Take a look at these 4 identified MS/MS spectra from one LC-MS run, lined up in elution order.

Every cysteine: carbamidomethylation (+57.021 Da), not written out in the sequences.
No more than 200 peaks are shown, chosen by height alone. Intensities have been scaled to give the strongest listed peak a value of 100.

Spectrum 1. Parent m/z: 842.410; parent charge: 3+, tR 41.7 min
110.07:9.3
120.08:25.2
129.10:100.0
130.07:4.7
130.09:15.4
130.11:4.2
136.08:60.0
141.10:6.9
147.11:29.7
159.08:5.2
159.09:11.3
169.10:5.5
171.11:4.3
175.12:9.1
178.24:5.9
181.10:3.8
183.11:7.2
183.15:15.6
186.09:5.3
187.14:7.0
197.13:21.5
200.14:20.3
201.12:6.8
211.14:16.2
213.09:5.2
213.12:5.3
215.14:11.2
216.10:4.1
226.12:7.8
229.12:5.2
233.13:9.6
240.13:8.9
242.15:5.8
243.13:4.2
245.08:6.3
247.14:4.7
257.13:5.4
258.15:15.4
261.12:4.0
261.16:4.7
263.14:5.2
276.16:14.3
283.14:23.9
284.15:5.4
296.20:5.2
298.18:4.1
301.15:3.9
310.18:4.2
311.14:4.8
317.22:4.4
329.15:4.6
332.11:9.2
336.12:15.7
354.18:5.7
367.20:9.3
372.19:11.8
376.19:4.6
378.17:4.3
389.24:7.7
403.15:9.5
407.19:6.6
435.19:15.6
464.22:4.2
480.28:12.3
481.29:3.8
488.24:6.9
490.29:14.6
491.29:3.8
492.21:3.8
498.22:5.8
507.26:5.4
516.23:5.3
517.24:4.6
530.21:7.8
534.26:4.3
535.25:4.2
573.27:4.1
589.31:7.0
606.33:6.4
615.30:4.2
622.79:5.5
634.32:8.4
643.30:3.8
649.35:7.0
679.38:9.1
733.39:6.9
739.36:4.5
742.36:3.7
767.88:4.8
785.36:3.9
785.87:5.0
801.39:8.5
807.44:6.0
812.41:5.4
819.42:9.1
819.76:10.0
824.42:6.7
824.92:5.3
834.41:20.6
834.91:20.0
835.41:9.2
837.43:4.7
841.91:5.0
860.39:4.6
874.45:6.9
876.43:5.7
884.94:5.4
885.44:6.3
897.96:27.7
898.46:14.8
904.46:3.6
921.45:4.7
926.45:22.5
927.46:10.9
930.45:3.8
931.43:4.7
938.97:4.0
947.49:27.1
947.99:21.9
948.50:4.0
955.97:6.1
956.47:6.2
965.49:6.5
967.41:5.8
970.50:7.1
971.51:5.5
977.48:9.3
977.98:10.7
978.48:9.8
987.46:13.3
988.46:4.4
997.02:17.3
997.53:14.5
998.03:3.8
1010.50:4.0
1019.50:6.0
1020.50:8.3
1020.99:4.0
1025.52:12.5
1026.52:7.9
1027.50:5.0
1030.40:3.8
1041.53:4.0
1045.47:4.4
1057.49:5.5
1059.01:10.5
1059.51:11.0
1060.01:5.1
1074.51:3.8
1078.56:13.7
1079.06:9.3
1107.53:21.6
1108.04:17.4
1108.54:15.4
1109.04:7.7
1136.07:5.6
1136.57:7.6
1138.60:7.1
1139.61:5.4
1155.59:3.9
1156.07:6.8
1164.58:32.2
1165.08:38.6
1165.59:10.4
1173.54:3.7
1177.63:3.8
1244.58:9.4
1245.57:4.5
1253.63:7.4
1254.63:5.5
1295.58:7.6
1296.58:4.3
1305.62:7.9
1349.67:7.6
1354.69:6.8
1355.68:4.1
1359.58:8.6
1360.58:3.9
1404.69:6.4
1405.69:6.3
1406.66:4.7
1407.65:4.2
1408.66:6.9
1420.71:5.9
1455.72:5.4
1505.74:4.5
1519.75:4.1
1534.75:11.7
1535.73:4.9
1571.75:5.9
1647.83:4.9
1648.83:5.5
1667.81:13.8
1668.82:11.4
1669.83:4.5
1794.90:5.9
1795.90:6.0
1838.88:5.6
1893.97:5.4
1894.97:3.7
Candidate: ASEDLVAATPDTTDLVNYSGAMKR (firm, 99%)
Elemental formula: C106H173N29O40S
Matched intensity: 18%
Bond coverage: 15 of 23
Labelled peaks: {"136.08": "imm. Y", "159.08": "b2", "175.12": "y1", "403.15": "b4", "488.24": "a5", "498.22": "b5-18", "516.23": "b5", "615.30": "b6", "649.35": "y6", "739.36": "b8-18", "812.41": "y7", "834.41": "y15^2", "834.91": "y15^2 13C", "835.41": "y15^2 13C2", "876.43": "y16-17^2", "884.94": "y16^2", "885.44": "y16^2 13C", "926.45": "y8", "927.46": "y8 13C", "955.97": "y18^2", "956.47": "y18^2 13C", "1025.52": "y9", "1026.52": "y9 13C", "1138.60": "y10", "1139.61": "y10 13C", "1253.63": "y11", "1254.63": "y11 13C", "1354.69": "y12", "1355.68": "y12 13C", "1455.72": "y13", "1667.81": "y15", "1668.82": "y15 13C", "1669.83": "y15 13C2"}
Another precursor seems to contribute: AKGDYVVFLNAGDRFPTADTLEK [z=3] - y1 147.11, b2 200.14, y2 276.16, b4 372.19, y3 389.24, y4 490.29, b5 535.25, b6 634.32, b7 733.39, y8 874.45, y10 1177.63, y12 1349.67, y13 1420.71, y14 1534.75, y15 1647.83, y16 1794.90, y17 1893.97

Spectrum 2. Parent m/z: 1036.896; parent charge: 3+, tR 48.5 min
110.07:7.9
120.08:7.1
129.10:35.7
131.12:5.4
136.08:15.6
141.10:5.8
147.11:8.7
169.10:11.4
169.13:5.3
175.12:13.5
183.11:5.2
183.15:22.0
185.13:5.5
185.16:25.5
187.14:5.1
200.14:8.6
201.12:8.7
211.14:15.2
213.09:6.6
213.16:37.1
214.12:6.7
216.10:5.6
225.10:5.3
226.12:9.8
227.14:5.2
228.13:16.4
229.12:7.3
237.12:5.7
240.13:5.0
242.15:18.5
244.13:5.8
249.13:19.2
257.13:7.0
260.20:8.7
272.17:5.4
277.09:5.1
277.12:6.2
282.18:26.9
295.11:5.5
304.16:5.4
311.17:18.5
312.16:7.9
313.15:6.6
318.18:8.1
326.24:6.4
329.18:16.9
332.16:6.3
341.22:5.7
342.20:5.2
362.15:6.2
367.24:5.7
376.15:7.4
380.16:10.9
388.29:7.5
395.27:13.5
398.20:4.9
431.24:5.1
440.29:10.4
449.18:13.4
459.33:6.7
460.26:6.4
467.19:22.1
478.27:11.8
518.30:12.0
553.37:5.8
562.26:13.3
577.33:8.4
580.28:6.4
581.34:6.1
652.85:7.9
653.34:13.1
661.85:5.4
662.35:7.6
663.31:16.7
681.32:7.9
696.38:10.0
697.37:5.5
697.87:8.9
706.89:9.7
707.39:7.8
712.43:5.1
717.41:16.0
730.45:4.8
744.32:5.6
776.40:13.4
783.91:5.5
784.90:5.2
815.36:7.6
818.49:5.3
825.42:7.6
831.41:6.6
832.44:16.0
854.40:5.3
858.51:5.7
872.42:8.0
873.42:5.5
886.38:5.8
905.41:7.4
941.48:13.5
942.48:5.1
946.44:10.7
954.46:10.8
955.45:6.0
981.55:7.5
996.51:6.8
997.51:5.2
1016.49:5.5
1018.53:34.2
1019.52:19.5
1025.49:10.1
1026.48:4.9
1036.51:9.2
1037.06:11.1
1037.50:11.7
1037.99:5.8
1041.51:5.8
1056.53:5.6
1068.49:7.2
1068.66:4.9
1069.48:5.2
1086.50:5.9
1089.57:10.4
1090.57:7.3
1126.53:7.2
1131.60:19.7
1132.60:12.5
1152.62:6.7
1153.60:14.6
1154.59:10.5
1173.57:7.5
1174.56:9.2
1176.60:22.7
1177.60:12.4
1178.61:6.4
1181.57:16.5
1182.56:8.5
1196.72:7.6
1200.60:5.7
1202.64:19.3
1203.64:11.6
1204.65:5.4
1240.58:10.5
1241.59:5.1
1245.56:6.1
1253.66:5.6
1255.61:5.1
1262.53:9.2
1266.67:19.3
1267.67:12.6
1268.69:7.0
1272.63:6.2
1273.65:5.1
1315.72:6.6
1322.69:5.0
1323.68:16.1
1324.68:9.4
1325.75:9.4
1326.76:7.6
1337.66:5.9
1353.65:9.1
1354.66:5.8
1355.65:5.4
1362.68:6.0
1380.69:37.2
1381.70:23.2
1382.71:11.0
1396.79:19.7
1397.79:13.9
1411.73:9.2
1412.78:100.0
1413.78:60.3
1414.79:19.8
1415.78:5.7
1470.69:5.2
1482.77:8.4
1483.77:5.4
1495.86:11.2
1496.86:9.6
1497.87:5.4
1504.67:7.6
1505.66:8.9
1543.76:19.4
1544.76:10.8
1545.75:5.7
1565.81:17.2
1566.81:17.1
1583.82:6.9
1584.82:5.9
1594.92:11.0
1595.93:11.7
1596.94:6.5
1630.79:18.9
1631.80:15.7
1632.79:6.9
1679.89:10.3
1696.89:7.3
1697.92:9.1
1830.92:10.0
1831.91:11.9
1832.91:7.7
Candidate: VIINIQHYGNTSAATIPLALWDEEAKLK (firm, 99%)
Elemental formula: C142H226N36O42
Matched intensity: 38%
Bond coverage: 22 of 27
Labelled peaks: {"110.07": "imm. H", "129.10": "y1-18", "136.08": "imm. Y", "147.11": "y1", "185.16": "a2", "213.16": "b2", "226.12": "internal AAT-18", "244.13": "internal AAT", "260.20": "y2", "282.18": "internal PLA", "311.17": "internal EAK-18", "326.24": "b3", "329.18": "internal EAK", "341.22": "internal IIN", "388.29": "y3", "395.27": "internal IPLA", "440.29": "b4", "459.33": "y4", "553.37": "b5", "581.34": "internal PLALW", "661.85": "b12-18^2", "662.35": "b12-18^2 13C", "696.38": "internal PLALWD", "706.89": "y12^2", "707.39": "y12^2 13C", "717.41": "y6", "783.91": "b15-17^2", "818.49": "b7", "832.44": "y7", "981.55": "b8", "1018.53": "y8", "1019.52": "y8 13C", "1131.60": "y9", "1132.60": "y9 13C", "1152.62": "b10", "1202.64": "y10", "1203.64": "y10 13C", "1204.65": "y10 13C2", "1253.66": "b11", "1315.72": "y11", "1322.69": "b12-18", "1323.68": "b12-17", "1324.68": "b12-17 13C", "1411.73": "b13", "1412.78": "y12", "1413.78": "y12 13C", "1414.79": "y12 13C2", "1415.78": "y12 13C3", "1482.77": "b14", "1483.77": "b14 13C", "1565.81": "b15-18", "1566.81": "b15-18 13C", "1583.82": "b15", "1584.82": "b15 13C", "1679.89": "b16-17", "1696.89": "b16"}

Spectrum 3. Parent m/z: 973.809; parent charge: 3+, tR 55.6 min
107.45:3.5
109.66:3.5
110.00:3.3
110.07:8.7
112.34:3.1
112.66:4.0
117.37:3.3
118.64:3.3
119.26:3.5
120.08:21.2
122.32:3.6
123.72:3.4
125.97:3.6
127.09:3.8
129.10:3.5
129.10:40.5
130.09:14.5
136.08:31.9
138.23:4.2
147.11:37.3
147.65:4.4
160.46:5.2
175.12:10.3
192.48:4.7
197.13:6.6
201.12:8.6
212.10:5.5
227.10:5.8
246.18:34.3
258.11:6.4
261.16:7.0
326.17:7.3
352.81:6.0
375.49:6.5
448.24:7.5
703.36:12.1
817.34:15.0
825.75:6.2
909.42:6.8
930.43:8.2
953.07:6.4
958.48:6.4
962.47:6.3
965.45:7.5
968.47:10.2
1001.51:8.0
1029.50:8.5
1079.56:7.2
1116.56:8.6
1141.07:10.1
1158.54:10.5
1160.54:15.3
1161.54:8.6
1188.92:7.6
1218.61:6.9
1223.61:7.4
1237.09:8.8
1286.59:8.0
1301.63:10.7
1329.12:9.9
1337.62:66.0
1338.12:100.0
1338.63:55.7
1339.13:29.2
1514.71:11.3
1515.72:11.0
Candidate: SNQDRTDLVEQIDSYFRQLYSDVK (good, 90%)
Elemental formula: C126H195N35O45
Matched intensity: 65%
Bond coverage: 9 of 23
Labelled peaks: {"120.08": "imm. F", "129.10": "y1-18", "130.09": "y1-17", "136.08": "imm. Y", "147.11": "y1", "246.18": "y2", "258.11": "internal EQ", "448.24": "y4", "703.36": "y11^2", "817.34": "b7", "930.43": "b8", "1029.50": "b9", "1158.54": "b10", "1286.59": "b11", "1329.12": "b22-17^2", "1337.62": "b22^2", "1338.12": "b22^2 13C", "1338.63": "b22^2 13C2", "1339.13": "b22^2 13C3", "1514.71": "b13", "1515.72": "b13 13C"}

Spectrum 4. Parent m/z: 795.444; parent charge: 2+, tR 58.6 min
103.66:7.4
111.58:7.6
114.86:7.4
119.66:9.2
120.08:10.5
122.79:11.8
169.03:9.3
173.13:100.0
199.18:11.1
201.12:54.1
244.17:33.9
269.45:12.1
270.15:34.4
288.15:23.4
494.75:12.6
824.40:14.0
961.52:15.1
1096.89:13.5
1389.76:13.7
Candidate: TVSLIDSFLEQIPK (good, 90%)
Elemental formula: C73H120N16O23
Matched intensity: 71%
Bond coverage: 4 of 13
Labelled peaks: {"120.08": "imm. F", "173.13": "a2", "201.12": "b2", "244.17": "y2", "270.15": "b3-18", "288.15": "b3", "961.52": "y8", "1389.76": "y12"}

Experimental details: Sample: Prevotella intermedia ATCC 25611 = DSM 20706. Experimental condition: strain: ATCC 25611; medium: brain-heart infusion and tryptic soy broth with hemin, vitamin K and cysteine; time: 24 h growth. Proteolysis: trypsin. Instrument used: Orbitrap Fusion Lumos.